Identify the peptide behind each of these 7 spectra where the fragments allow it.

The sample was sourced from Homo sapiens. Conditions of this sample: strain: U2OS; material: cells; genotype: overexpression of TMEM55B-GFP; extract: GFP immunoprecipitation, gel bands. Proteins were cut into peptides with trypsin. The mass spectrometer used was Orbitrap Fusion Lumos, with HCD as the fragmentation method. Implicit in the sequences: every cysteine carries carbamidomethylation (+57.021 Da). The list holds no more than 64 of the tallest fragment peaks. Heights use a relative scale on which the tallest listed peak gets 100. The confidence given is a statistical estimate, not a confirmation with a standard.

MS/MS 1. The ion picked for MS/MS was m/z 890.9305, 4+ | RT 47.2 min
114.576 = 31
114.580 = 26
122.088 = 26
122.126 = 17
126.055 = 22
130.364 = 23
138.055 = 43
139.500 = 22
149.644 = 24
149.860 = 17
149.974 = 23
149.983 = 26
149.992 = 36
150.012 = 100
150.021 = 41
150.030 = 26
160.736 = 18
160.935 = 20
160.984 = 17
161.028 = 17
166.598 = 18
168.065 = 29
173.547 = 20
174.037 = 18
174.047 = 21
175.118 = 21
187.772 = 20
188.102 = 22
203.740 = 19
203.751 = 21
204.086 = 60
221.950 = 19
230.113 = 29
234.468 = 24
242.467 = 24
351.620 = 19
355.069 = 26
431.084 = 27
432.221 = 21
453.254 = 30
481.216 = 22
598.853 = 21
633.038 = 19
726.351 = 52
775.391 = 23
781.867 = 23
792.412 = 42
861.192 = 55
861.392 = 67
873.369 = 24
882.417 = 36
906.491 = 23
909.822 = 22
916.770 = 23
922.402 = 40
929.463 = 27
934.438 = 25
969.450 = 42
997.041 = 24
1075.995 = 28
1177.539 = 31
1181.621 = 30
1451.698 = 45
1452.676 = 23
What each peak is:
- 175.118: y1
- 882.417: y8
- 969.450: y9
- 1451.698: y14
- 726.351: y14^2+
- 1177.539: y24^2+
- 792.412: b7
- 453.254: b8^2+
- 781.867: y15-17^2+
Proposed sequence: HHTLVGFLATEGGQSSATDAQPGNTLSPANNSHSR via the M+1 peak - possible, 60%; else something unlisted - possible, 40%

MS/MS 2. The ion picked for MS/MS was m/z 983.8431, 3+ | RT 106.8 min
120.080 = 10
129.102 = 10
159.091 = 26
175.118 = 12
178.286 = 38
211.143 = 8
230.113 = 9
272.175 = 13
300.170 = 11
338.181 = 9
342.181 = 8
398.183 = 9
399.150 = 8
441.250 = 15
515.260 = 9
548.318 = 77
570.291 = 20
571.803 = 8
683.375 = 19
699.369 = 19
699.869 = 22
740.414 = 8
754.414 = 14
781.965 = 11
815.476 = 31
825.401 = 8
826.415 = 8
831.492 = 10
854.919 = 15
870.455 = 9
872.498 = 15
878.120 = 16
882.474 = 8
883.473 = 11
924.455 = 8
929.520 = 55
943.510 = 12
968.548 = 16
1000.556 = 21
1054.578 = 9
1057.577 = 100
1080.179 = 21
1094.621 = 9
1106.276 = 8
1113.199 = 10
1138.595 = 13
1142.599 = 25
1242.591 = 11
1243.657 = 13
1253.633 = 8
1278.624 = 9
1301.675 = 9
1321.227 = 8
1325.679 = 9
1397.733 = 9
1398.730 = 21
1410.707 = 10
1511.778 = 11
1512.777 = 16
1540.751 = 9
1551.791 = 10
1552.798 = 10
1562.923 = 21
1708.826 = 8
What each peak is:
- 175.118: y1
- 338.181: y2
- 548.318: y4
- 815.476: y7
- 872.498: y8
- 929.520: y9
- 1000.556: y10
- 1057.577: y11
- 1243.657: y12
- 1397.733: y14
- 699.369: y14^2+
- 1511.778: y16
- 300.170: b2
- 740.414: b6
- 1551.791: b14
- 272.175: a2
- 211.143: internal-LP
- 342.181: internal-PPF
- 398.183: internal-GPGW
- 441.250: internal-PPFV
- 570.291: internal-PPFVE
- 683.375: internal-PPFVEL
- 120.080: Imm-F
- 159.091: Imm-W
- 699.869: y14^2+ iso1
- 1398.730: y14 iso1
- 1512.777: y16 iso1
- 1552.798: b14 iso1
Proposed sequence: WLPPFVELAQQQGGPGWGAGGPGLPLYR via the M+1 peak - likely, 70%; else WLPPFVELAQ[Deamidated]QQGGPGWGAGGPGLPLYR - unlikely, 5%; else WLPPFVELAQQ[Deamidated]QGGPGWGAGGPGLPLYR - unlikely, 5%; else WLPPFVELAQQQ[Deamidated]GGPGWGAGGPGLPLYR - unlikely, 5%
From protein: BLOC-2 complex member HPS6 (HPS6, Q86YV9)
Residues: 579-606

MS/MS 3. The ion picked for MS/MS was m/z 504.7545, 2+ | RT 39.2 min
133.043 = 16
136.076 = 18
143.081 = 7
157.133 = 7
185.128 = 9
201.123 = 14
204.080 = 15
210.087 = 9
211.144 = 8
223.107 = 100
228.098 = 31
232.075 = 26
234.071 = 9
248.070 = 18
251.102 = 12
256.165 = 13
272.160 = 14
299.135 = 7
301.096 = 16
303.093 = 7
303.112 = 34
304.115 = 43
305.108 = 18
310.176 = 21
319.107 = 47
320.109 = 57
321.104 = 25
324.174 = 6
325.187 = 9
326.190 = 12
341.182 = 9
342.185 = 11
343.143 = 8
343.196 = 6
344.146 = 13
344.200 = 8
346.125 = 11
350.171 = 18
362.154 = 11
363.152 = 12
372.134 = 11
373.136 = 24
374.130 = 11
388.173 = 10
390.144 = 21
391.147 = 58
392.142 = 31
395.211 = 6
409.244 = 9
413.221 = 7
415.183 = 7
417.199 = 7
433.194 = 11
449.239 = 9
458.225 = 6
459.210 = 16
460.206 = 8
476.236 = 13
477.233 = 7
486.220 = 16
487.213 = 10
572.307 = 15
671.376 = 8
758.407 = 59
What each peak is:
- 310.176: y2
- 409.244: y3
- 572.307: y4
- 671.376: y5
- 758.407: y6
- 251.102: b2
- 223.107: a2
- 350.171: internal-YSV
- 449.239: internal-SVYV
- 136.076: Imm-Y
Proposed sequence: SYSVYVYK - probable, 85%; else something unlisted - unlikely, 15%
PTMs: none

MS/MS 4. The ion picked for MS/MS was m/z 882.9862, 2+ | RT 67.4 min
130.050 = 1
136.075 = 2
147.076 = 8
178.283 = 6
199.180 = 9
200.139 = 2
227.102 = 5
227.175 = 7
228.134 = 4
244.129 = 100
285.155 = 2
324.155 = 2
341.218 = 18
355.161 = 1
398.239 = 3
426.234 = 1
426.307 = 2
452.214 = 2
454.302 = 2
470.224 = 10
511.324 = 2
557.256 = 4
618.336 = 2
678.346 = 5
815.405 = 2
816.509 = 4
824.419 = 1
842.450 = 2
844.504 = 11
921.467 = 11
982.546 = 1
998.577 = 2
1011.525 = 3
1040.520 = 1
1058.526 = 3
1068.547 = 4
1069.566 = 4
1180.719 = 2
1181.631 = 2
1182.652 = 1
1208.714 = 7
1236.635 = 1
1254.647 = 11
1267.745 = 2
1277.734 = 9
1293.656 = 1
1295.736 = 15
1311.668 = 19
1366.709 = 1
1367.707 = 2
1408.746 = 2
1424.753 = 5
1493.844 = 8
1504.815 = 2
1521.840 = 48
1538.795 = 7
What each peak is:
- 147.076: y1
- 244.129: y2
- 470.224: y4
- 557.256: y5
- 824.419: y8
- 921.467: y9
- 1058.526: y10
- 1254.647: y12
- 1311.668: y13
- 1424.753: y14
- 1538.795: y15
- 227.175: b2
- 341.218: b3
- 454.302: b4
- 511.324: b5
- 844.504: b8
- 998.577: b10
- 1208.714: b12
- 1295.736: b13
- 1521.840: b15
- 130.050: y1-17
- 227.102: y2-17
- 355.161: y3-18
- 452.214: y4-18
- 1040.520: y10-18
- 1236.635: y12-18
- 1293.656: y13-18
- 1277.734: b13-18
- 1504.815: b15-17
- 199.180: a2
- 426.307: a4
- 816.509: a8
- 1180.719: a12
- 1267.745: a13
- 1493.844: a15
- 200.139: internal-IN-28
- 228.134: internal-IN
- 285.155: internal-NLG
- 324.155: internal-PEP
- 398.239: internal-INLG
Proposed sequence: IINLGPVHPGPLSPEPQ - confident, 99%
PTMs: none
From protein: Type 1 phosphatidylinositol 4,5-bisphosphate 4-phosphatase (PIP4P1, Q86T03)
Residues: 150-166

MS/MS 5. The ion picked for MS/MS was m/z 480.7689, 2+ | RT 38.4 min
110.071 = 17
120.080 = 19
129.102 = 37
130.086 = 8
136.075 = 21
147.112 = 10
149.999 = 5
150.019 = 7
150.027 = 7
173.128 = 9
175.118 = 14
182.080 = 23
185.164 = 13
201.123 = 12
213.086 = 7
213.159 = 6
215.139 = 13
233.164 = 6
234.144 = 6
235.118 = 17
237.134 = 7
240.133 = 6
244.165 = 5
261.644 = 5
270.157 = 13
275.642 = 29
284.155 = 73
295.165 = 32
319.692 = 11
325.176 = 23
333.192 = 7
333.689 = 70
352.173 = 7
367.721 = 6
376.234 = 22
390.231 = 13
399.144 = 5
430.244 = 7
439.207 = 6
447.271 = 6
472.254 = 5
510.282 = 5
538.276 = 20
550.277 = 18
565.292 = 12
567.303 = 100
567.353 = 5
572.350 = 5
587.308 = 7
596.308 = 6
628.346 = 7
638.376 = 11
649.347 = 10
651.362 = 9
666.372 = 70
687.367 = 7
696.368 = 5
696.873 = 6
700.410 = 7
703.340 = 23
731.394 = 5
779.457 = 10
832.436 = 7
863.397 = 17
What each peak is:
- 182.080: y1
- 295.165: y2
- 628.346: y5
- 832.436: y7
- 333.192: b3
- 430.244: b4
- 567.303: b5
- 284.155: b5^2+
- 666.372: b6
- 333.689: b6^2+
- 779.457: b7
- 390.231: b7^2+
- 550.277: b5-17
- 275.642: b5-17^2+
- 649.347: b6-17
- 325.176: b6-17^2+
- 638.376: a6
- 472.254: precursor-17^2+
- 185.164: internal-VI-28
- 213.159: internal-VI
- 235.118: internal-PH
- 237.134: internal-HV
- 439.207: internal-GFPH
- 447.271: internal-PHVI
- 110.071: Imm-H
- 120.080: Imm-F
- 136.075: Imm-Y
Proposed sequence: KGFPHVIY - confident, 98%
PTMs: none
From protein: Mothers against decapentaplegic homolog 4 (SMAD4, Q13485)
Residues: 88-95

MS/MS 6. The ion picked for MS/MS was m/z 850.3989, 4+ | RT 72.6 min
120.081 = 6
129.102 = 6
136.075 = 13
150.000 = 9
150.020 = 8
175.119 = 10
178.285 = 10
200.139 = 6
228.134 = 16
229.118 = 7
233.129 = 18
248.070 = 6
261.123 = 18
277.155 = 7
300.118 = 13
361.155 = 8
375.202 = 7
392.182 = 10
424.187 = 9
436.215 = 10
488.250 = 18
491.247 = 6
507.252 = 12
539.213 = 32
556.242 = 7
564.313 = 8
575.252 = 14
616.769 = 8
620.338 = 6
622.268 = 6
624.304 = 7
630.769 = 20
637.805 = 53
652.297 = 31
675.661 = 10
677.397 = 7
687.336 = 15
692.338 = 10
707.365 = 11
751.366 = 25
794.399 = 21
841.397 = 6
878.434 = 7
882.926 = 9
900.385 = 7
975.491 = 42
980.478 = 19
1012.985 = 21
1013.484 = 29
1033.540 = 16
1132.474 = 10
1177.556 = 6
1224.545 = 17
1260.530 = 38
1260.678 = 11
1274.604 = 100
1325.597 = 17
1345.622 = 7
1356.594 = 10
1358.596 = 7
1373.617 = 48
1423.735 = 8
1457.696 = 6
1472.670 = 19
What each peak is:
- 692.338: y5
- 878.434: y7
- 975.491: y8
- 488.250: y8^2+
- 1177.556: y10
- 1274.604: y11
- 637.805: y11^2+
- 687.336: y12^2+
- 882.926: y15^2+
- 1012.985: y17^2+
- 675.661: y17^3+
- 248.070: b2
- 361.155: b3
- 1132.474: b10
- 1260.530: b11
- 630.769: b11^2+
- 1373.617: b12
- 129.102: y1-18
- 1356.594: b12-17
- 1345.622: a12
- 228.134: internal-IGG
- 229.118: internal-DL
- 233.129: internal-PY-28
- 261.123: internal-PY
- 300.118: internal-PSD
- 392.182: internal-YDL
- 424.187: internal-PYY
- 491.247: internal-YDLV
- 539.213: internal-PYYD
- 652.297: internal-PYYDL
- 751.366: internal-PYYDLV
- 136.075: Imm-Y
- 1013.484: y17^2+ iso1
Proposed sequence: CSIGGIHEDYQLPYYDLVPSDPSVEEMRK via the M+1 peak - probable, 90%
PTMs: only the fixed ones
From protein: TGF-beta receptor type-1 (TGFBR1, P36897)
Residues: 415-443

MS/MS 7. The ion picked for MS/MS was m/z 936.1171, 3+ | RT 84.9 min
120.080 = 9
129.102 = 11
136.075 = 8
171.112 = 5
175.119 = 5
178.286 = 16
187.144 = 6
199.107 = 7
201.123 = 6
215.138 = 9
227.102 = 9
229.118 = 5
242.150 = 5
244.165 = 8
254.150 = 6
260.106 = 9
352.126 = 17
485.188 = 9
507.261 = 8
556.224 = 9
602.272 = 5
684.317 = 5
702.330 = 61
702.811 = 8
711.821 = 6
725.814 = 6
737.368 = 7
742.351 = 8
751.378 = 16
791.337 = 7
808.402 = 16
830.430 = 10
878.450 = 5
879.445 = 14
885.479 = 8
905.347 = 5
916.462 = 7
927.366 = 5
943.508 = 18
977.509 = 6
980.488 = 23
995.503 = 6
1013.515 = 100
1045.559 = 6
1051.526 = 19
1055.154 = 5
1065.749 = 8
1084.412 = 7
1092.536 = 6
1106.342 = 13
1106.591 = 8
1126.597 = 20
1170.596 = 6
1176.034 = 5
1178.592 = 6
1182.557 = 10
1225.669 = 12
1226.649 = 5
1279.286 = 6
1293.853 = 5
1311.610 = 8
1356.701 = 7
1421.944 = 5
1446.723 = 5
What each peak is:
- 702.330: y6
- 916.462: y8
- 1013.515: y9
- 507.261: y9^2+
- 1126.597: y10
- 1225.669: y11
- 1356.701: y12
- 171.112: b2
- 352.126: b3
- 725.814: b13^2+
- 791.337: b14^2+
- 129.102: y1-18
- 201.123: y2-17
- 684.317: y6-18
- 995.503: y9-18
- 254.150: b3-98
- 751.378: b7-98
- 1051.526: b10-98
- 742.351: b14-98^2+
- 187.144: internal-TI-28
- 199.107: internal-PT
- 215.138: internal-TI
- 227.102: internal-PE
- 485.188: internal-PEEE
- 556.224: internal-PEEEA
Proposed sequence: VAT[Phospho]PVDWKDGDSVMVLPTIPEEEAK - probable, 90%
PTMs: phosphorylation on T3
From protein: Peroxiredoxin-6 (PRDX6, P30041)
Residues: 175-199